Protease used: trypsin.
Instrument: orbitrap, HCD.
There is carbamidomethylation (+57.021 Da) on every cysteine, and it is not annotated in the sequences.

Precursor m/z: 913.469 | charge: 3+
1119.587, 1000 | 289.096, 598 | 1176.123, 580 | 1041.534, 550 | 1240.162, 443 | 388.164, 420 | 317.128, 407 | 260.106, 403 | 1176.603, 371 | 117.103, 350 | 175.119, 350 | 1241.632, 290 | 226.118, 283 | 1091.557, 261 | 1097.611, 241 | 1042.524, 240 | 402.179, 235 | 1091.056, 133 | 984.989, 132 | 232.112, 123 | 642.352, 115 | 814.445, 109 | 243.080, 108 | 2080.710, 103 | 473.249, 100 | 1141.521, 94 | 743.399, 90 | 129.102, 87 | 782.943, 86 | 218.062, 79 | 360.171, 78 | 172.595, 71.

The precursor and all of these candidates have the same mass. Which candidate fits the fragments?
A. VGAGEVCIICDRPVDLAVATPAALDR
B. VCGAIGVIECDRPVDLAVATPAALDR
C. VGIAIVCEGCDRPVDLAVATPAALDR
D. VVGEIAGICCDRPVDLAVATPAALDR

B; VCGAIGVIECDRPVDLAVATPAALDR. Ion types: b and y; matched: 6 for A, 15 for B, 6 for C and 6 for D.

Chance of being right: 99%
Interpreted peaks: y1 = 175.119, a2 = 232.112, b2 = 260.106, int CGA = 289.096, b3 = 317.128, a4 = 360.171, b4 = 388.164, int CGAI = 402.179, y6 = 642.352, y7 = 743.399, y15^2+ = 782.943, y8 = 814.445, y18^2+ = 984.989, y19^2+ = 1041.534, y20^2+ = 1091.056, y20^2+ isotope = 1091.557, y11 = 1097.611, y21^2+ = 1119.587, y22^2+ = 1176.123, y24^2+ = 1240.162